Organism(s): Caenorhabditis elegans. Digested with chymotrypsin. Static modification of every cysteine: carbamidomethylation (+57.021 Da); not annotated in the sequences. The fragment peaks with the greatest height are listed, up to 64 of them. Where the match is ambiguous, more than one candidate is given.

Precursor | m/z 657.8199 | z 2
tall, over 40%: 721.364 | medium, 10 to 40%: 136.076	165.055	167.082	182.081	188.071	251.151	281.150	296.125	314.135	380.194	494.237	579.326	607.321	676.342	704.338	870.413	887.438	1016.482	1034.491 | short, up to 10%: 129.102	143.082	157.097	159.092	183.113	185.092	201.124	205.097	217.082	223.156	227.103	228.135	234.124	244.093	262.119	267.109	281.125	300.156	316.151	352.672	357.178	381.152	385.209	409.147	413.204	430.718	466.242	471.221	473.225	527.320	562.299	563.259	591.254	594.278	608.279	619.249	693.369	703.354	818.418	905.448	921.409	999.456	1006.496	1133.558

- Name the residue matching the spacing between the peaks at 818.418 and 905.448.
  The separation is 87.030, consistent with serine (S) at residue mass 87.032.

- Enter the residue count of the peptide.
  Its length is 11 residues.

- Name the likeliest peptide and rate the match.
  - LHENLNPSEVY 99%

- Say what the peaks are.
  {"136.076": "Imm-Y", "157.097": "int. PS-CO", "167.082": "int. PS-H2O", "182.081": "y1+", "185.092": "int. PS", "217.082": "int. SE", "223.156": "a2+", "228.135": "int. NL", "244.093": "int. EN", "251.151": "b2+", "267.109": "int. HE", "281.150": "y2+", "296.125": "int. PSE-H2O", "314.135": "int. PSE", "316.151": "int. SEV", "352.672": "b6-NH3++", "357.178": "int. ENL", "380.194": "b3+", "381.152": "int. HEN", "413.204": "int. PSEV", "466.242": "a4+", "471.221": "int. ENLN", "494.237": "b4+", "579.326": "a5+", "594.278": "y5+", "607.321": "b5+", "693.369": "a6+", "703.354": "b6-H2O+", "704.338": "b6-NH3+", "721.364": "b6+", "818.418": "b7+", "887.438": "b8-H2O+", "905.448": "b8+", "1006.496": "a9+", "1016.482": "b9-H2O+", "1034.491": "b9+", "1133.558": "b10+"}

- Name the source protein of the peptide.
  Probable delta-1-pyrroline-5-carboxylate synthase (alh-13, P54889), residues 778 to 788.

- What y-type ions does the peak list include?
  y1, y2 and y5.

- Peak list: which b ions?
  b2, b3, b4, b5, b6, b7, b8, b9 and b10.

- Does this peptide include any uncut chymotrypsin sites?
  2 missed: after L1 and L5.